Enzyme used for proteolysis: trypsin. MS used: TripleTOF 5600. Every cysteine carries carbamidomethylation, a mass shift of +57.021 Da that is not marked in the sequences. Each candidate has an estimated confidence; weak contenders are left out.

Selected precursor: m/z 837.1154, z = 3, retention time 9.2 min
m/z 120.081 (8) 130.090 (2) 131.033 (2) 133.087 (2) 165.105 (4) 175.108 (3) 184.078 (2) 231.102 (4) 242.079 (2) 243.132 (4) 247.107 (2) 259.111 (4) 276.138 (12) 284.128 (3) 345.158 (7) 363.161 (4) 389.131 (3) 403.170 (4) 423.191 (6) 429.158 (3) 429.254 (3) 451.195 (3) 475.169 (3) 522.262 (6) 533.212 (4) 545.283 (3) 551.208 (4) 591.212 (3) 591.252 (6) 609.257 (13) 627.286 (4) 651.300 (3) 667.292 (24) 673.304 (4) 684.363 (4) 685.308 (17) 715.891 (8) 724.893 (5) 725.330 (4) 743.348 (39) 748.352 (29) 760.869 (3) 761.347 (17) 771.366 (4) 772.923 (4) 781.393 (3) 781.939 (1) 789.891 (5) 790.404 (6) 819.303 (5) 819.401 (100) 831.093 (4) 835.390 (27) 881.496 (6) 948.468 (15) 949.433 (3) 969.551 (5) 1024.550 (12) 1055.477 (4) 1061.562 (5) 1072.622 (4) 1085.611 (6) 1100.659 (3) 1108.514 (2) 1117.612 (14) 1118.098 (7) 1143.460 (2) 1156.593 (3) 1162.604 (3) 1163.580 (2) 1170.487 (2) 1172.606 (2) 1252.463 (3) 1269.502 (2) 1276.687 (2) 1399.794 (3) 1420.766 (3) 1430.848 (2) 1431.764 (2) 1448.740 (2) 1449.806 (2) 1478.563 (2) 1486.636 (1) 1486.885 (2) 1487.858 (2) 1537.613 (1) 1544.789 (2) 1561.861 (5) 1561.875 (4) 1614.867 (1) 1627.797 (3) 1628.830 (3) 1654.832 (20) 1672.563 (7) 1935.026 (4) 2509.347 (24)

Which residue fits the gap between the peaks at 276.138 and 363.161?
A gap of 87.023 fits serine (S), residue mass 87.032.

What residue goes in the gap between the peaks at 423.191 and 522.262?
The gap equals 99.071 and corresponds to valine (V), which has a residue mass of 99.068.

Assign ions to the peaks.
423.191 y3, 522.262 y4, 651.300 y5, 748.352 y6, 835.390 y7, 948.468 y8, 1061.562 y9, 1162.604 y10, 772.923 y14^2, 1935.026 y17, 1024.550 y18^2, 276.138 b2, 363.161 b3, 1276.687 b11, 724.893 b13^2, 1561.875 b14, 881.496 b16^2, 1117.612 b20^2, 259.111 b2-NH3, 345.158 b3-H2O, 1431.764 b13-NH3, 715.891 b13-H2O^2, 2509.347 prec, 120.081 Imm-F

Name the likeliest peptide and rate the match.
FQSVISFRPTLATILSPEVM[Oxidation]EK, 0.99

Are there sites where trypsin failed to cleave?
Zero.